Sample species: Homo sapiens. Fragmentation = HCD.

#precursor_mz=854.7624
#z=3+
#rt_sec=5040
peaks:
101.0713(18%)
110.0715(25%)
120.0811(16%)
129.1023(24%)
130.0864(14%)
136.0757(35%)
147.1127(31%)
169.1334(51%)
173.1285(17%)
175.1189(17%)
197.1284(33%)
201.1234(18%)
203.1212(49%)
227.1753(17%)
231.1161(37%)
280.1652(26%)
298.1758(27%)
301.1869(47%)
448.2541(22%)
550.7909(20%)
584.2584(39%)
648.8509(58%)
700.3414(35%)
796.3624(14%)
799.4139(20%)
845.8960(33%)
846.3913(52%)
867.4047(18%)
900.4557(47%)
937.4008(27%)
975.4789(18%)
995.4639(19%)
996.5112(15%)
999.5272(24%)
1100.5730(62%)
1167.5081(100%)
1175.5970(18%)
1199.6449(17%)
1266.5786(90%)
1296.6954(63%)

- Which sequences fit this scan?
  MVLEAHDAQGDVPVTVTVHDFPGK (prob. 99%)

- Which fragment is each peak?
  1167.5081  b11
1266.5786  b12
1296.6954  y12
1100.5730  y10
648.8509  y12++
169.1334  int. VP-CO
203.1212  a2
900.4557  y8
301.1869  y3
584.2584  b11++
231.1161  b2
700.3414  y6
197.1284  int. VP
147.1127  y1
298.1758  int. PVT
280.1652  int. PVT-H2O
110.0715  imm. H
999.5272  y9
129.1023  y1-H2O
448.2541  y4
799.4139  y7
550.7909  y10++
995.4639  b9
101.0713  imm. Q
867.4047  b8
201.1234  int. VT
1199.6449  y11
173.1285  int. VT-CO
120.0811  imm. F
796.3624  b7
130.0864  y1-NH3

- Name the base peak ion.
  Peak at m/z 1167.5081, assigned b11: the first 11 residues (MVLEAHDAQGD), charge 1+.

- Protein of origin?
  Complement C3 (C3, P01024), residues 42 to 65.